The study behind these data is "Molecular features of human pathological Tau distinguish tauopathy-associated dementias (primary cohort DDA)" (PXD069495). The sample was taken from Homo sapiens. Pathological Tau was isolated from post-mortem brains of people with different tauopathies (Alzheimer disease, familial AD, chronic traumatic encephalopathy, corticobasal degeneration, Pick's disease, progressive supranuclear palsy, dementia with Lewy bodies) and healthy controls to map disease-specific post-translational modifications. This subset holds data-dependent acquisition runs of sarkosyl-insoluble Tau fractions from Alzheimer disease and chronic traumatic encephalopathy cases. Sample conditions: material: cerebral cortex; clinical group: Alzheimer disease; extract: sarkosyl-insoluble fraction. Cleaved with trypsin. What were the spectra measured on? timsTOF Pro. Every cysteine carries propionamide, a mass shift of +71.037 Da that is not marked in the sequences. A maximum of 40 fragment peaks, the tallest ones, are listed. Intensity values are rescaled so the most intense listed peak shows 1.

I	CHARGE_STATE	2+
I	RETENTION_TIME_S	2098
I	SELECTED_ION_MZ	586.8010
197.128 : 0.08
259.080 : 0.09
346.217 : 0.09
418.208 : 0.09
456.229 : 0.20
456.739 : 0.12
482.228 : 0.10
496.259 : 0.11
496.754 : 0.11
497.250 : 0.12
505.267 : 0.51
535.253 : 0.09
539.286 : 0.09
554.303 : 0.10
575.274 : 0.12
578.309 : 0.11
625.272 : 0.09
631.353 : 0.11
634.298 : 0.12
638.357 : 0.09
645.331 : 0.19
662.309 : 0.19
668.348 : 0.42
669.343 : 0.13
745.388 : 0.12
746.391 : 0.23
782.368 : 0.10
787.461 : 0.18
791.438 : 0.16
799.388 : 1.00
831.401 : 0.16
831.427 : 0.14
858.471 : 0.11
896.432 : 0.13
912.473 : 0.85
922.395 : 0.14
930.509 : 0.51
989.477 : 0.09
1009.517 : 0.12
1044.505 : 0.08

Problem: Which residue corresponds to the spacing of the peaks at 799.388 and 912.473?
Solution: It works out to 113.085, which fits leucine or isoleucine (L/I) (residue mass 113.084).

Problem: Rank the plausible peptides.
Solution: YPIMNLHER
How sure: 99%

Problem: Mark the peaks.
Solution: 456.229 = int(PIMN) | 456.739 = y7++ | 496.259 = y8-H2O++ | 496.754 = y8-NH3++ | 505.267 = y8++ | 554.303 = y4 | 668.348 = y5 | 782.368 = y6-NH3 | 799.388 = y6 | 912.473 = y7 | 1009.517 = y8

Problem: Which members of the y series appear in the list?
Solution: y4, y5, y6, y7 and y8.

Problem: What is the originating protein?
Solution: Ethanolamine-phosphate cytidylyltransferase (PCYT2, Q99447), residues 263 to 271.